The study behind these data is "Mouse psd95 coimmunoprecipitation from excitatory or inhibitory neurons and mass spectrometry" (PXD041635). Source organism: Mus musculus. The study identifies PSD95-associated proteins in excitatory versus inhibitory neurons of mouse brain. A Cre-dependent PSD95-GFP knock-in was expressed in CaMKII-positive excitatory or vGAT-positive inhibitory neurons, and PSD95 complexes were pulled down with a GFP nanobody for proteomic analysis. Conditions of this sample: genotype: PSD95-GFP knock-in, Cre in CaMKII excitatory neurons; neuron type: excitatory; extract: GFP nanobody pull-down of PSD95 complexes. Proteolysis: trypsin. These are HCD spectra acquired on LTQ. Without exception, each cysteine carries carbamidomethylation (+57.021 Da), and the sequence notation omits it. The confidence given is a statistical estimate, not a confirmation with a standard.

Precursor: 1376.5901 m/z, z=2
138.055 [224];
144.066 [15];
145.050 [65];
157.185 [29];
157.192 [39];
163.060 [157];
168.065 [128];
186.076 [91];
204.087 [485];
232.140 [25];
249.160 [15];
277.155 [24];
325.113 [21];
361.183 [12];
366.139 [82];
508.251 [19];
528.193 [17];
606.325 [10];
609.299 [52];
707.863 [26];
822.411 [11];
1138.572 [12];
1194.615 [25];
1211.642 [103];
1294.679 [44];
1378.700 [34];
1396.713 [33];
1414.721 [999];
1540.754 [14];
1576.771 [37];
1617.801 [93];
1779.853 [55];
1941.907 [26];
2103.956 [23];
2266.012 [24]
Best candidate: YLIN[Glycan:HexNAc2Hex7]VTFEGR
Confidence: 90%
Chemical formula: C114H182N16O61
Monoisotopic mass: 2751.1631 Da
Precursor mass error: +0.9 ppm
Explained intensity: 83%
Source protein: Glutamate receptor ionotropic, NMDA 2B (Grin2b, Q01097)
Organism: Mus musculus
Neutral mass: 2751.166 Da
Fragment assignments:
* 138.055 = oxonium HexNAc fragment
* 144.066 = oxonium HexNAc fragment
* 168.065 = oxonium HexNAc-2H2O
* 186.076 = oxonium HexNAc-H2O
* 204.087 = oxonium HexNAc
* 232.140 = y2
* 249.160 = a2
* 277.155 = b2
* 361.183 = y3
* 366.139 = oxonium HexHexNAc
* 508.251 = y4
* 528.193 = oxonium Hex2HexNAc
* 606.325 = Y0++
* 609.299 = y5
* 707.863 = Y1++
* 822.411 = y7
* 1211.642 = Y0
* 1414.721 = Y1
* 1617.801 = Y2
* 1779.853 = Y3
* 1941.907 = Y4
* 2103.956 = Y5